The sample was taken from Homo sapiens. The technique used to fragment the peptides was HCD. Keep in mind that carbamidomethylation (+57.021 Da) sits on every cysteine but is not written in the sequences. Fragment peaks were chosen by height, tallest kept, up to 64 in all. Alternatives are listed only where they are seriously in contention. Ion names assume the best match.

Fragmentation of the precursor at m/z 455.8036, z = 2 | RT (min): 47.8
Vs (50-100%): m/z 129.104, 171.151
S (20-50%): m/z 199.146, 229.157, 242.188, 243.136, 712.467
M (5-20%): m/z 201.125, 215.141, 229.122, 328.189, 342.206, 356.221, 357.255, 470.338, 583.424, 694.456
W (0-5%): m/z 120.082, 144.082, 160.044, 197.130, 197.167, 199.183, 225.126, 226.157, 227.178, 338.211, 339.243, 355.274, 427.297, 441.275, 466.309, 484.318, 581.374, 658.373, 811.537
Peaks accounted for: 171.151 [a2] | 199.146 [b2] | 199.183 [internal-IL-CO] | 201.125 [internal-VE-CO] | 215.141 [internal-EI-CO] | 225.126 [internal-EI-H2O] | 226.157 [internal-KP] | 227.178 [internal-IL] | 229.122 [internal-VE] | 229.157 [y2] | 242.188 [internal-LK] | 243.136 [internal-EI] | 328.189 [b3] | 338.211 [internal-EIL-H2O] | 339.243 [y3-H2O] | 342.206 [internal-VEI] | 355.274 [internal-ILK] | 356.221 [internal-EIL] | 357.255 [y3] | 441.275 [b4] | 470.338 [y4] | 484.318 [internal-EILK] | 583.424 [y5] | 694.456 [y6-H2O] | 712.467 [y6] | 811.537 [y7]
Putative peptide: VVEILKPL (firm)
Modifications: none
Elemental formula: C44H79N9O11
Precursor mass error: +3.0 ppm
Cleavages seen: 6 of 7
Organism: Homo sapiens
Precursor neutral mass: 909.593 Da